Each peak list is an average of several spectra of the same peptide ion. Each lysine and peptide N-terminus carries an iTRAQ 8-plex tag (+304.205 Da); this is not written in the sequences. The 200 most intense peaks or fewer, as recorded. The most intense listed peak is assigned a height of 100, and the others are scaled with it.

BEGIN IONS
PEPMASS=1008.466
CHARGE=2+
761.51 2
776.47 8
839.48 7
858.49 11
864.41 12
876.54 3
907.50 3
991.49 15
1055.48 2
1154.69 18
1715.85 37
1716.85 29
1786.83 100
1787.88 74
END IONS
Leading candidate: YGQDATNVGDEGGFAPN [60%]
Fragment assignments:
b(5): 839.48
b(14): 1715.85
b(14) isotope: 1716.85
b(15): 1786.83
b(15) isotope: 1787.88

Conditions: Species: Arabidopsis thaliana. Fragmentation mode: CID. MS2 resolution: low (0.5 m/z tolerance).